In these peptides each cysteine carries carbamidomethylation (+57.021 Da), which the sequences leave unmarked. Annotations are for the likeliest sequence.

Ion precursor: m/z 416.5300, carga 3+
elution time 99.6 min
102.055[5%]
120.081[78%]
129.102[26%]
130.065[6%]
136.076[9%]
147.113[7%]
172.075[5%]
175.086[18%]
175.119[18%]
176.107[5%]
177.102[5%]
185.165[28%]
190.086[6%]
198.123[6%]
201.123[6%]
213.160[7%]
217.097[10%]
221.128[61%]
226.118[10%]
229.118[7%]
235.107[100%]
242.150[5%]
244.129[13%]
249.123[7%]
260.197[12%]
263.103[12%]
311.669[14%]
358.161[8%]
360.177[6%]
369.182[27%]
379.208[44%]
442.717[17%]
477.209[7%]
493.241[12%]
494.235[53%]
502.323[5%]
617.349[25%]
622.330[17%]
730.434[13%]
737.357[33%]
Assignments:
120.08  Imm-F
175.12  y1+
221.13  int. FT-CO
235.11  a2+
244.13  int. N[Deamidated]K
249.12  int. FT
263.10  b2+
311.67  y5++
360.18  y6-H2O++
369.18  y6++
379.21  y3+
442.72  y7++
477.21  y4-NH3+
493.24  y8++
494.24  y4+
622.33  y5+
737.36  y6+
Putative IDs: {"DFTFN[Deamidated]KDGFR": "99%"}
Modifications: deamidation on N5 | Elemental formula: C57H78N14O18 | Monoisotopic mass: 1246.5619 Da | Explained intensity: 69% | Cleavages seen: 7 of 9 | Source protein: Lysosomal alpha-glucosidase (GAA, P10253) | Precursor neutral mass: 1246.568 Da | Order taken from the database: D1-F2, G8-F9

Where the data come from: The sample is from Homo sapiens. The sample: material: prostate tissue, formalin-fixed paraffin-embedded; method: Super-SILAC spike-in standard, SAX fractionation, Q Exactive; extract: whole cell protein extract, FASP digest. enzyme=trypsin. Dissociation method: HCD.